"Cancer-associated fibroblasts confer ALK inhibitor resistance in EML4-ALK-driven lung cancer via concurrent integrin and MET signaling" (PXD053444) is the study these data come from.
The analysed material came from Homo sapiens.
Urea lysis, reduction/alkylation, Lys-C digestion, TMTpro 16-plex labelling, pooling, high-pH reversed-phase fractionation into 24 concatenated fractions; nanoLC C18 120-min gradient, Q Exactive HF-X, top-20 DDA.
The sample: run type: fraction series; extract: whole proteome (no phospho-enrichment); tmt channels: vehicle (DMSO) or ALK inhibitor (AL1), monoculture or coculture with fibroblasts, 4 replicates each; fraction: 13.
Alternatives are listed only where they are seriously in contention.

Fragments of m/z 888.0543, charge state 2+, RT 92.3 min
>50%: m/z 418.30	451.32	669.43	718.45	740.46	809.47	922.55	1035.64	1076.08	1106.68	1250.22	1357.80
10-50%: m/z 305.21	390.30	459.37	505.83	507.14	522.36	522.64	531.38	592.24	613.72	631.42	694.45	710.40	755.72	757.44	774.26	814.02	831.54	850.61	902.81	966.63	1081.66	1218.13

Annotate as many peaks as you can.
mz,ion
451.32,y1 +K[TMTpro]
522.36,y2 +A
669.43,y3 +F
740.46,y4 +A
966.63,y6 +IL
1081.66,y7 +D
1357.80,y9 +LY
418.30,b1 +[TMTpro]-I
531.38,b2 +L
694.45,b3 +Y
809.47,b4 +D
922.55,b5 +I
1035.64,b6 +L
1106.68,b7 +A
390.30,a1
305.21,tag ion

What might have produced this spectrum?
[TMTpro]-ILYDILAFAK[TMTpro]
Assignment confidence: very strong

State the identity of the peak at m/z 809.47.
Ion b4 is the peak at m/z 809.47: the first 4 residues (ILYD), charge 1+.

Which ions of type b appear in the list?
b1, b2, b3, b4, b5, b6 and b7.

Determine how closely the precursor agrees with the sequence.
The m/z calculates to 888.0518, so the error is +2.8 ppm.